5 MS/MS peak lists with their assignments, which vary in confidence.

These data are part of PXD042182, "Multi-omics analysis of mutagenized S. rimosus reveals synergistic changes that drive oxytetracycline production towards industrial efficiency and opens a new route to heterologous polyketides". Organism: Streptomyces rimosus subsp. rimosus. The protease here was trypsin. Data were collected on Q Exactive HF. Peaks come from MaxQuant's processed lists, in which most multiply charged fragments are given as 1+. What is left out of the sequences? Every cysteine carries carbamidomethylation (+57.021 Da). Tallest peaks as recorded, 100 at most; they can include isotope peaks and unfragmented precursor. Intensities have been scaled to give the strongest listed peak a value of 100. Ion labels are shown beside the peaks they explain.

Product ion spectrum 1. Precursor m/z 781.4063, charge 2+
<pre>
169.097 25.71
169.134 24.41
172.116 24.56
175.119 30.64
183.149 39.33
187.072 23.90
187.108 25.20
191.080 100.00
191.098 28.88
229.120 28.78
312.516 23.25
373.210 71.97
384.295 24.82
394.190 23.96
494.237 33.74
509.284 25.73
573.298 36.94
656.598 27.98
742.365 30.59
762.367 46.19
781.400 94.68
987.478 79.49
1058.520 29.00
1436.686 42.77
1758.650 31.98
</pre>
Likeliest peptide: no reliable match
Measured neutral mass: 1560.798 Da

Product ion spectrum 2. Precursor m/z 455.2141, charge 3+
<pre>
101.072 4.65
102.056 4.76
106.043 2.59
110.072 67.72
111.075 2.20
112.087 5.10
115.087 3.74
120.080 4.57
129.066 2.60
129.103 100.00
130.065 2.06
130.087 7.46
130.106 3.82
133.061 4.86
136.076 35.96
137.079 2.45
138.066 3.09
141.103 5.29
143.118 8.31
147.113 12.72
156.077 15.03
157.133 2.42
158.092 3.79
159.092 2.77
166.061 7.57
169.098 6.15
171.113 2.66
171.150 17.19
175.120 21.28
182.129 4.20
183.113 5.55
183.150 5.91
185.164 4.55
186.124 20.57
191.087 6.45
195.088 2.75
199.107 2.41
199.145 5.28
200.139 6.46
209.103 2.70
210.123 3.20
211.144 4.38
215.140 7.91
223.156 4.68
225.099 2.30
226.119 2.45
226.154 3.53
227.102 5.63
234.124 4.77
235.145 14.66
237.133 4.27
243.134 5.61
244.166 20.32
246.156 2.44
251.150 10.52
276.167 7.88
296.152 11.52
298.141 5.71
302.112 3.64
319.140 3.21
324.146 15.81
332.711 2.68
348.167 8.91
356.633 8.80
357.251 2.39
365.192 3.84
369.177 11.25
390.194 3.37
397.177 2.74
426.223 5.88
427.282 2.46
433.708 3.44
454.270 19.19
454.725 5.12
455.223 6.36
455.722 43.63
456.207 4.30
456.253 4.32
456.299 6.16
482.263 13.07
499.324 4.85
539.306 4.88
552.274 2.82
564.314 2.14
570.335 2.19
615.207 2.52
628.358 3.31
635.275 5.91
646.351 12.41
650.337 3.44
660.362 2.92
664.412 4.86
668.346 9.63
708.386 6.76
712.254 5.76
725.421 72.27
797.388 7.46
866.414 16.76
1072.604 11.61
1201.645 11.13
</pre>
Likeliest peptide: no reliable match
Measured neutral mass: 1362.620 Da

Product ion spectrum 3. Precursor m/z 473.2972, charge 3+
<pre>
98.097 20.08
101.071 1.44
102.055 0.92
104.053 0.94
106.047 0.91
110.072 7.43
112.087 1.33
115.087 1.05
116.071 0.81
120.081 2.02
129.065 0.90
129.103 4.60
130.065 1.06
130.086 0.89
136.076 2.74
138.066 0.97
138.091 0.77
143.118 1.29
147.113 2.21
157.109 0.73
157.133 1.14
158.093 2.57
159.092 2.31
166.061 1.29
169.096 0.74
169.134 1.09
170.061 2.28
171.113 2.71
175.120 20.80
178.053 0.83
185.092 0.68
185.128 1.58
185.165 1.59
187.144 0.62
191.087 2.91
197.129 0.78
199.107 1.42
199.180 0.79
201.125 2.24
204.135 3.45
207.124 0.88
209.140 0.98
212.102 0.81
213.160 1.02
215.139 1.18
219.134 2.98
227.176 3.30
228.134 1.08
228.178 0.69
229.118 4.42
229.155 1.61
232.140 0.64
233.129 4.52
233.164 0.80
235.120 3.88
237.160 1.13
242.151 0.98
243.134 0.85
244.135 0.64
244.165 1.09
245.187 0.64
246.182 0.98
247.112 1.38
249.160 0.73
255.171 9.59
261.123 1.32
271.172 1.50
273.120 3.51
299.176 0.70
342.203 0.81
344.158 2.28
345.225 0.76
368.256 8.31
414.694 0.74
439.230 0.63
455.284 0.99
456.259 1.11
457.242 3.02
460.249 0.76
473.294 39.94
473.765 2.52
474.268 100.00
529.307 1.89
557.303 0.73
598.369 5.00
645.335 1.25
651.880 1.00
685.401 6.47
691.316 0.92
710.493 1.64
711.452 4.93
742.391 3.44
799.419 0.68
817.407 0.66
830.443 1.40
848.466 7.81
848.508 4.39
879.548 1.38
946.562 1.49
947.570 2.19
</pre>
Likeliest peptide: not identified
Measured neutral mass: 1416.870 Da

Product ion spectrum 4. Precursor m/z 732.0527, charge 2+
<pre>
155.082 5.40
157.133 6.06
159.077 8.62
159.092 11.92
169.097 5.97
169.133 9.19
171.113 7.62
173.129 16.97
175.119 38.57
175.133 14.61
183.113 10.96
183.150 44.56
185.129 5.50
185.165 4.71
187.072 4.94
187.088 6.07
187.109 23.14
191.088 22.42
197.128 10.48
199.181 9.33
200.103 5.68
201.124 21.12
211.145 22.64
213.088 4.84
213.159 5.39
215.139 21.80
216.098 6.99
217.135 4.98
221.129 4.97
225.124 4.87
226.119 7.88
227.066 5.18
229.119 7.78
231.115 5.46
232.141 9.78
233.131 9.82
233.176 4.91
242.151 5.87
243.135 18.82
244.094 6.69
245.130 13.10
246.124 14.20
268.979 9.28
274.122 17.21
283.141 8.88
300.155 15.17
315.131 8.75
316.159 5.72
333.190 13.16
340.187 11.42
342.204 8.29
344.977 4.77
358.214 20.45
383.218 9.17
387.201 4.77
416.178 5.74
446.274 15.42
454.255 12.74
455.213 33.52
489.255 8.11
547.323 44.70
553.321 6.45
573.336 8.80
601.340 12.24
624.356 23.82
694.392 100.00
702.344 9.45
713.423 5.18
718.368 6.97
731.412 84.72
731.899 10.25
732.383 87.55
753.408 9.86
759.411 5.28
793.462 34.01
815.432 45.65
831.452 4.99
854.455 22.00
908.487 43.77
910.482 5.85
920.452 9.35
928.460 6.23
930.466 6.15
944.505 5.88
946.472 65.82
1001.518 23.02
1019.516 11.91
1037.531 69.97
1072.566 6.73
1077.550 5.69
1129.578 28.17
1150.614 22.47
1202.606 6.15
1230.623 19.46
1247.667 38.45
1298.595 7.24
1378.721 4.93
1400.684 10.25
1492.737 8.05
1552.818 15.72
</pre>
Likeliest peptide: no peptide assigned
Measured neutral mass: 1462.091 Da

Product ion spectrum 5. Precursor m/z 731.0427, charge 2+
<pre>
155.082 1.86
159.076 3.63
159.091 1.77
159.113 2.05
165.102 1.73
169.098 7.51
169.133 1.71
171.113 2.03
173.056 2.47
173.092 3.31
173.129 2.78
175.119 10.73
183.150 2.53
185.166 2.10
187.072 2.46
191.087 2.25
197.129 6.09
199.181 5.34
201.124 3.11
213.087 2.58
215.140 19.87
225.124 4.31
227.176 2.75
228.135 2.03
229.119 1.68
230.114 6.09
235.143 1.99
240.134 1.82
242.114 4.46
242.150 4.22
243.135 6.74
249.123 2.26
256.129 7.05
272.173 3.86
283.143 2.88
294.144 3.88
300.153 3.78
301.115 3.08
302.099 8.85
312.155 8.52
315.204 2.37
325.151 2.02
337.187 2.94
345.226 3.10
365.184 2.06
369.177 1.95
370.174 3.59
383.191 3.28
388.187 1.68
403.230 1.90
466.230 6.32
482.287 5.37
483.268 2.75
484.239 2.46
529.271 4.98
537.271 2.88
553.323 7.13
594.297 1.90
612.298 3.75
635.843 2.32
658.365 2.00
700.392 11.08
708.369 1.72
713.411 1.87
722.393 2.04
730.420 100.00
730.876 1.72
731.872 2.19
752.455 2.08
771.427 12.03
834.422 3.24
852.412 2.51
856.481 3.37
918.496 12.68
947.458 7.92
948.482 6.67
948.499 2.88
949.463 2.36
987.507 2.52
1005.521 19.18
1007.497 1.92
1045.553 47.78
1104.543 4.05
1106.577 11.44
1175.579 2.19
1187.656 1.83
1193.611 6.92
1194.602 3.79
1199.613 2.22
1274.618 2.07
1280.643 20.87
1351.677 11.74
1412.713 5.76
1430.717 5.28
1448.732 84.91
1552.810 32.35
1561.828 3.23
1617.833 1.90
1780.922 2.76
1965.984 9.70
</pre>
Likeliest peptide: unknown
Measured neutral mass: 1460.071 Da